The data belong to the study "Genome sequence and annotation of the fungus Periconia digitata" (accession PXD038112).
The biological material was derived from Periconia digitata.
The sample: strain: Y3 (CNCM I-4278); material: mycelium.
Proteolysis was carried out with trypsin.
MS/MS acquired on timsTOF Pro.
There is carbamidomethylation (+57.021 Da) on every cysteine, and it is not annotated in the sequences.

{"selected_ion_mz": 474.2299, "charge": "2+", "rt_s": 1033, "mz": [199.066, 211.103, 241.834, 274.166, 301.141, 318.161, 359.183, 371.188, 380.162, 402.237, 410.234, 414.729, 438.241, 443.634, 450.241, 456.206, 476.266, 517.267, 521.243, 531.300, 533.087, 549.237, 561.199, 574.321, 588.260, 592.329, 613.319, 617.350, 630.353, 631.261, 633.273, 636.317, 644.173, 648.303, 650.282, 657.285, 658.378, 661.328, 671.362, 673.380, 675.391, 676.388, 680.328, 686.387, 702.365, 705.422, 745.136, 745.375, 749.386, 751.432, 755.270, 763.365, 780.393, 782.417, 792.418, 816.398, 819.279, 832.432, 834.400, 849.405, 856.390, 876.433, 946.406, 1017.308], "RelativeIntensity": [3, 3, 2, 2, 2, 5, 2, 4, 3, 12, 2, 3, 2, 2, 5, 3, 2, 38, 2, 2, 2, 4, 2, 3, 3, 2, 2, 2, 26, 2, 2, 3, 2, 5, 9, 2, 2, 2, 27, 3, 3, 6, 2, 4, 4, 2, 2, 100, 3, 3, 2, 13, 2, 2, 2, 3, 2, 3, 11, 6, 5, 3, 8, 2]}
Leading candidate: AMDIDGAVR
Estimated probability: 0.90
Elemental formula: C38H66N12O14S; Calculated mass: 946.4542 Da; Bonds covered: 4 of 8; Protein: COP9 signalosome complex subunit 6 (PDIGIT_LOCUS10449, A0A9W4XMT1); Residues: 175-183; Observed mass: 946.445 Da; Order taken from the database: D5-R9
Peak labels:
mz,ion
517.267,y5+
613.319,y6-NH3+
630.353,y6+
745.375,y7+
876.433,y8+